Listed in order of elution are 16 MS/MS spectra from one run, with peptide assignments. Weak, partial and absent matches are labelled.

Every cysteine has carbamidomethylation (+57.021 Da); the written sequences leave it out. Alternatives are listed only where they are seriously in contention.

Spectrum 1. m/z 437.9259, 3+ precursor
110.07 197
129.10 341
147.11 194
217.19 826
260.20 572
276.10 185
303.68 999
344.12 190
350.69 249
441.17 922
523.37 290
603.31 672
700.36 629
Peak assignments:
- y_1 +K, 147.11
- y_2 +I, 260.20
- y_6, 603.31
- y_7 +P, 700.36
- y_7++, 350.69
- y_1-H2O, 129.10
- b_5-H2O, 523.37
- int GGND, 344.12
- int PGGND, 441.17
Candidate sequences:
1. KVVITAPGGNDIK	probable
Modifications: none

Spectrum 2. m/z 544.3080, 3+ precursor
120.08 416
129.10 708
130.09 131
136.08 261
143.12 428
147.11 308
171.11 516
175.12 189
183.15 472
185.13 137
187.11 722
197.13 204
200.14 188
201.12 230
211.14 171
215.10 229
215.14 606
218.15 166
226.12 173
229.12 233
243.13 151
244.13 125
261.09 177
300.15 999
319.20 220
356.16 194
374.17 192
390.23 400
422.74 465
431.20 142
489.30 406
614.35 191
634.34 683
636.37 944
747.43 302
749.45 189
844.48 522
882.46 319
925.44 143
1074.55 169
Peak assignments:
- y_1 +K, 147.11
- y_2 +A, 218.15
- y_3 +T, 319.20
- y_4 +A, 390.23
- y_5 +V, 489.30
- y_6 +F, 636.37
- y_7 +I, 749.45
- b_2 +VD, 215.10
- b_6, 614.35
- b_9 +PGN, 882.46
- y_1-H2O, 129.10
- y_1-NH3, 130.09
- y_2-H2O, 200.14
- y_2-NH3, 201.12
- a_2, 187.11
- int ATA-H2O, 226.12
- int ATA, 244.13
- immonium F, 120.08
Candidate sequences:
1. VDKITGPGNIFVATAK	secure
Modifications: none

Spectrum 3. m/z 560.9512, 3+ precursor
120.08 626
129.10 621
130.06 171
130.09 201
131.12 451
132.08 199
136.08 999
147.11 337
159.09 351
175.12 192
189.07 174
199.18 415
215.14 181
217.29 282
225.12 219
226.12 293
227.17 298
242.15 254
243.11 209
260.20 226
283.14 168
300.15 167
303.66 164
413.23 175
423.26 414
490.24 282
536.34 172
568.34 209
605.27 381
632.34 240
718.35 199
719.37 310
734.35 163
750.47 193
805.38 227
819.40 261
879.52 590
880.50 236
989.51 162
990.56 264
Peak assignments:
- y_1 +K, 147.11
- y_2 +L, 260.20
- y_5 +PQM(ox), 632.34
- y_6 +S, 719.37
- b_2 +NQ, 243.11
- y_1-H2O, 129.10
- y_1-NH3, 130.09
- y_5-CH4SO, 568.34
- immonium F, 120.08
- immonium Y, 136.08
Candidate sequences:
1. NQFYALPQSPQM(ox)LK	probable
Modifications: oxidation on M12
Another precursor seems to contribute: LQETLIYLK/2 at m/z 560.83, with b_2 242.15, y_3 423.26, y_4 536.34, y_6 750.47, y_7 879.52

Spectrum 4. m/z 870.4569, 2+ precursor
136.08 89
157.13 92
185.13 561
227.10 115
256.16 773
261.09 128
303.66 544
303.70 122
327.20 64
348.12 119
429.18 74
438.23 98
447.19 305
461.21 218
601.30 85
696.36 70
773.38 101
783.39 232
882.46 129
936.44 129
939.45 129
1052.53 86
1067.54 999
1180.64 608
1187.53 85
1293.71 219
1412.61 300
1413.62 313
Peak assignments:
- y_5, 696.36
- y_6 +S, 783.39
- y_7 +V, 882.46
- y_9 +GQ, 1067.54
- y_10 +L, 1180.64
- y_11 +I, 1293.71
- b_4, 447.19
- b_4-H2O, 429.18
- int ME, 261.09
- int SME, 348.12
- int SMEI, 461.21
- immonium Y, 136.08
Candidate sequences:
1. VSMEILGQVSETYRK	probable
Modifications: none

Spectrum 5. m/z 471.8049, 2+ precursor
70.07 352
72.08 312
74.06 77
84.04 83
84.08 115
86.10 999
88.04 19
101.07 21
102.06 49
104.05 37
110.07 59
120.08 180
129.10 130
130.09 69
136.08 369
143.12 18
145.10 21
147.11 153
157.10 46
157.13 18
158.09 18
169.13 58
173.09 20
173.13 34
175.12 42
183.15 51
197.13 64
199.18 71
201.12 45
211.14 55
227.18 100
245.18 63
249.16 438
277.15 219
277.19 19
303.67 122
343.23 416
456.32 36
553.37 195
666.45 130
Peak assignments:
- y_1 +K, 147.11
- y_3 +PV, 343.23
- y_4 +L, 456.32
- y_5 +P, 553.37
- y_5++, 277.19
- y_6 +L, 666.45
- b_2 +LY, 277.15
- y_1-H2O, 129.10
- y_1-NH3, 130.09
- a_2, 249.16
- int PV-CO, 169.13
- int LP-CO, 183.15
- int PV, 197.13
- int LP, 211.14
- immonium P, 70.07
- immonium V, 72.08
- immonium K-NH3, 84.08
- immonium L/I, 86.10
- immonium Y, 136.08
Candidate sequences:
1. LYLPLPVK	secure
Modifications: none

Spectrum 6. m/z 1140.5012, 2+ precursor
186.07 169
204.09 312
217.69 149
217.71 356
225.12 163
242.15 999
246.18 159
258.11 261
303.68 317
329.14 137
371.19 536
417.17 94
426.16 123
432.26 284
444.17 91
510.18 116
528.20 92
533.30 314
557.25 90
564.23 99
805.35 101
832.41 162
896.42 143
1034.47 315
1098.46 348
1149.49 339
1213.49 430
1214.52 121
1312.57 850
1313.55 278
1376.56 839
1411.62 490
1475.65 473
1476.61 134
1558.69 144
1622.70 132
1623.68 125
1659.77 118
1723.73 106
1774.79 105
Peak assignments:
- y_2 +VK, 246.18
- y_3 +W, 432.26
- y_4 +T, 533.30
- y_7 +SM(ox)E, 896.42
- y_9 +SD, 1098.46
- y_10 +D, 1213.49
- y_11 +Y, 1376.56
- y_12 +V, 1475.65
- y_13 +F, 1622.70
- y_14 +T, 1723.73
- b_2 +IQ, 242.15
- b_3 +E, 371.19
- b_5 +AD, 557.25
- y_7-CH4SO, 832.41
- y_9-CH4SO, 1034.47
- y_11-CH4SO, 1312.57
- y_12-CH4SO, 1411.62
- y_13-CH4SO, 1558.69
- b_2-NH3, 225.12
- int QE, 258.11
- int QEA, 329.14
Candidate sequences:
1. IQEADTFVYDSDSM(ox)ETWVK	secure
Modifications: oxidation on M14

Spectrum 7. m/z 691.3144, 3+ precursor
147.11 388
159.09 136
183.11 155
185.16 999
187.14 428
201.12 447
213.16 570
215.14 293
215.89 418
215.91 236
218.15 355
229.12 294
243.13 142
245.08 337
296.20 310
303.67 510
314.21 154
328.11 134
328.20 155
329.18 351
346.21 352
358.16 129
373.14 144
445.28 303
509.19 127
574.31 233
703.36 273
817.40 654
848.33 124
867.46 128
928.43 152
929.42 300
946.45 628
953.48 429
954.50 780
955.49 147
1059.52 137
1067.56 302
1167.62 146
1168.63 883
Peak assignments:
- y_1 +K, 147.11
- y_2 +A, 218.15
- y_3 +Q, 346.21
- y_4 +V, 445.28
- y_5 +E, 574.31
- y_6 +E, 703.36
- y_7 +N, 817.40
- y_8 +E, 946.45
- y_9 +L, 1059.52
- b_2 +ID, 229.12
- b_3 +E, 358.16
- y_3-H2O, 328.20
- y_3-NH3, 329.18
- y_8-H2O, 928.43
- y_8-NH3, 929.42
- b_7-H2O, 848.33
- a_2, 201.12
- int ENE, 373.14
- int DETY, 509.19
Candidate sequences:
1. IDETYDEFLENEEVQAK	secure
Modifications: none

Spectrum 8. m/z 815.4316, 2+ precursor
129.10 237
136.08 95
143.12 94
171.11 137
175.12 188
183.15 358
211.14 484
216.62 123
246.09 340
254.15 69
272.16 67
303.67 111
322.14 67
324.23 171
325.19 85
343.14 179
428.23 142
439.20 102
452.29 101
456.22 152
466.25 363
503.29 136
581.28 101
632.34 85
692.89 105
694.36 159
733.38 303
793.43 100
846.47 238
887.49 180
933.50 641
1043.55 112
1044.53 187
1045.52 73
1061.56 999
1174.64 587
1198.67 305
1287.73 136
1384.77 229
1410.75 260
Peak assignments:
- y_1 +R, 175.12
- y_4 +SQL, 503.29
- y_5 +E, 632.34
- y_6 +T, 733.38
- y_7 +L, 846.47
- y_8 +S, 933.50
- y_9 +Q, 1061.56
- y_10 +I, 1174.64
- y_11 +L, 1287.73
- y_12 +P, 1384.77
- y_12++, 692.89
- b_2 +MN, 246.09
- b_3 +P, 343.14
- b_4 +L, 456.22
- y_9-H2O, 1043.55
- y_9-NH3, 1044.53
- b_4-NH3, 439.20
- a_4, 428.23
- int PL-CO, 183.15
- int PL, 211.14
- int PLI, 324.23
- int NPL, 325.19
- int PLIQ, 452.29
Candidate sequences:
1. MNPLIQSLTESQLR	secure
Modifications: none
Another precursor seems to contribute: VATSIYGTIKPDPTLGQTIEIAR/3 at m/z 815.45, with b_2 171.11, b_3 272.16, y_8 887.49, y_11 1198.67, y_13 1410.75

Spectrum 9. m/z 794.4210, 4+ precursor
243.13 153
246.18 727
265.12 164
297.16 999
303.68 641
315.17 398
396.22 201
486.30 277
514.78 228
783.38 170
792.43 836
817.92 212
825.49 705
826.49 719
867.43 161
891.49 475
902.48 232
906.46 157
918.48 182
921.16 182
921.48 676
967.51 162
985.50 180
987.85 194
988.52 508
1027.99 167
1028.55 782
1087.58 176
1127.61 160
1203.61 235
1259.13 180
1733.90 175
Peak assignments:
- y_2 +VK, 246.18
- y_7, 792.43
- y_8 +V, 891.49
- y_9 +H, 1028.55
- y_9++, 514.78
- y_10 +V, 1127.61
- y_25+++, 921.16
- y_27+++ +TV, 987.85
- b_3 +NVT, 315.17
- b_3-H2O, 297.16
- b_4-H2O, 396.22
- int LE, 243.13
Candidate sequences:
1. NVTVGPYAHLRPNSVLEEAVHVGNFVEVK	probable
Modifications: none

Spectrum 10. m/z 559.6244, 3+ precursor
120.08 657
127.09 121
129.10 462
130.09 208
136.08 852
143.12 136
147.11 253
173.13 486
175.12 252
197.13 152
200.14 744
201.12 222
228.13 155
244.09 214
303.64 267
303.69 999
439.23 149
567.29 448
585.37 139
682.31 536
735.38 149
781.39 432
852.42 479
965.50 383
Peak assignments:
- y_1 +R, 175.12
- y_3 +YT, 439.23
- y_4 +Q, 567.29
- y_5 +D, 682.31
- y_6 +V, 781.39
- y_7 +A, 852.42
- y_8 +L, 965.50
- b_3 +AGD, 244.09
- immonium Y, 136.08
Candidate sequences:
1. AGDVANALLAVDQYTR	secure
Modifications: none

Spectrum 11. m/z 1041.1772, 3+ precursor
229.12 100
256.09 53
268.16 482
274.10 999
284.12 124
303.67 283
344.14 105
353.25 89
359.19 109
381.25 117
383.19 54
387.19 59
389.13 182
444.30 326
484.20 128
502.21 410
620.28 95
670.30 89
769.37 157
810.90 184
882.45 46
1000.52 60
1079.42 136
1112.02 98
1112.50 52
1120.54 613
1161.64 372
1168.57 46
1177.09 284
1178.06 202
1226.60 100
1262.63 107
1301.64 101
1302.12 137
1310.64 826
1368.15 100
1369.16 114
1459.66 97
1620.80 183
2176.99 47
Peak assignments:
- y_3 +IRR, 444.30
- y_9, 1161.64
- y_13, 1620.80
- y_13++, 810.90
- y_18++, 1120.54
- y_19++ +I, 1177.09
- y_20++ +V, 1226.60
- y_22++ +PA, 1310.64
- y_23++ +D, 1368.15
- b_3 +TGD, 274.10
- b_4 +L, 387.19
- b_5 +D, 502.21
- b_7 +PA, 670.30
- b_8 +V, 769.37
- b_9 +I, 882.45
- y_18-NH3++, 1112.02
- y_19-NH3++, 1168.57
- y_22-H2O++, 1301.64
- y_22-NH3++, 1302.12
- b_3-H2O, 256.09
- b_5-H2O, 484.20
- a_4, 359.19
- int DL, 229.12
- int PAV, 268.16
- int DPA, 284.12
- int DLD, 344.14
- int PAVI, 381.25
- int DPAV, 383.19
- int PYLMD, 620.28
Candidate sequences:
1. TGDLDPAVIPYLMDNTEDFKTPEDIRR	probable
Modifications: none

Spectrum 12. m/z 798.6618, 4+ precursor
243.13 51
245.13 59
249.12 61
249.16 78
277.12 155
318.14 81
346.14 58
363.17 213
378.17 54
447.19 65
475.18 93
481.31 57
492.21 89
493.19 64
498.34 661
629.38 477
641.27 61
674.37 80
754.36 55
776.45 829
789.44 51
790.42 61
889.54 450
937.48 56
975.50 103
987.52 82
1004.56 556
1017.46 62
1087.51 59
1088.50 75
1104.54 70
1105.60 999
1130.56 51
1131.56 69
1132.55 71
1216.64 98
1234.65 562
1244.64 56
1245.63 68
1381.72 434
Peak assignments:
- y_6, 674.37
- y_9 +EAI, 987.52
- b_2 +MI, 245.13
Candidate sequences:
1. MIVLNSPSNPTGMIYSKEELEAIGNWAVK	uncertain

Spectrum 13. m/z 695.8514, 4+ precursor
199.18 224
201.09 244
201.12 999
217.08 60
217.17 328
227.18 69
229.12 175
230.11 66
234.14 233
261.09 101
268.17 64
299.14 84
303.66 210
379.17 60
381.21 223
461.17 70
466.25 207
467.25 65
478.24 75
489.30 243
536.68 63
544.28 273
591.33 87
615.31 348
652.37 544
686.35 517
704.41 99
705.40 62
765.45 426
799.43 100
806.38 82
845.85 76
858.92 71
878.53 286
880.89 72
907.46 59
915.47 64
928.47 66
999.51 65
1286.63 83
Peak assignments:
- y_4, 489.30
- y_5 +Y, 652.37
- y_6 +L, 765.45
- y_7 +L, 878.53
- b_2 +AE, 201.09
- b_4 +ME, 461.17
- b_14++, 845.85
Candidate sequences:
1. AEMEYQQSESHLQELVLLYTQLK	probable
Modifications: none
Another precursor seems to contribute: DIPGSHVLIKDNLNPSDEIKTDAAELAAYFSK/5 at m/z 695.16, with b_2 229.12, y_2 234.14, y_3 381.21, y_4 544.28, y_5 615.31, y_6 686.35, y_12 1286.63

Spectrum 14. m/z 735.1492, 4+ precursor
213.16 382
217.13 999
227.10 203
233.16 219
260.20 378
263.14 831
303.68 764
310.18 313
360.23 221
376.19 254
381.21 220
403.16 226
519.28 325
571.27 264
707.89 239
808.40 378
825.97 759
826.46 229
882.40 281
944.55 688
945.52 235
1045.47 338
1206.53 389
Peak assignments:
- y_2 +LK, 260.20
- y_15++, 825.97
- b_2 +VL, 213.16
- b_3 +F, 360.23
Candidate sequences:
1. VLFLDEPTSGLDPATSQTIHSLILELK	uncertain

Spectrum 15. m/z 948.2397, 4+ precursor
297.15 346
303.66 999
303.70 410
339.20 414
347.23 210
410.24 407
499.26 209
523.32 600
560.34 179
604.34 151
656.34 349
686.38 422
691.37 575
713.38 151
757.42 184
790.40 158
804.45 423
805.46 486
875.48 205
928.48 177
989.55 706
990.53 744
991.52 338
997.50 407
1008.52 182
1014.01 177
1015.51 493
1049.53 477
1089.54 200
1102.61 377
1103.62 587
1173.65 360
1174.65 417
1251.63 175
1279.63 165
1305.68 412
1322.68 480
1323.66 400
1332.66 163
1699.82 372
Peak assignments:
- y_3 +ISK, 347.23
- y_5 +NV, 560.34
- y_9, 1008.52
- y_11 +DK, 1251.63
- y_12 +A, 1322.68
- y_15 +DYV, 1699.82
- y_18++ +DLV, 1014.01
- y_19++ +A, 1049.53
- b_3 +APQ, 297.15
- b_4 +I, 410.24
- b_5 +L, 523.32
- b_6 +Y, 686.38
- b_7 +A, 757.42
- b_9 +GN, 928.48
- b_10 +S, 1015.51
- y_8-H2O, 875.48
- y_9-H2O, 990.53
- y_9-NH3, 991.52
- y_12-NH3, 1305.68
- y_23-NH3++, 1279.63
- b_10-H2O, 997.50
- int PQI, 339.20
Candidate sequences:
1. APQILYAGNSISSNYLADLVDYVADKDFSVNVISK	probable
Modifications: none

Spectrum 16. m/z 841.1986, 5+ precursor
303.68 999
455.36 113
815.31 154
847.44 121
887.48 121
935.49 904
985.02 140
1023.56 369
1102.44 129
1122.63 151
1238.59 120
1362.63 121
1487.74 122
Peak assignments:
- y_8, 1023.56
- y_9 +V, 1122.63
- y_12 +SYD, 1487.74
- y_16++, 935.49
- y_17++ +V, 985.02
- b_7, 815.31
Candidate sequences:
1. DNQQEAEPNYWIEDDSWLVPTAISYDVPFRDFTLK	uncertain

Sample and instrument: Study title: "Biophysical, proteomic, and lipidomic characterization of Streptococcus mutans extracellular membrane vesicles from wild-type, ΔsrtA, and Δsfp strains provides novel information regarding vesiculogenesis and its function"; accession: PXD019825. The sample material stems from Streptococcus mutans serotype C. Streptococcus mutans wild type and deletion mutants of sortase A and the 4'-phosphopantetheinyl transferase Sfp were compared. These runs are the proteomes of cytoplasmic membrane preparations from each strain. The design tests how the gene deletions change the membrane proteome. The proteins had been digested by trypsin. Measurements were performed with Q Exactive HF as the instrument.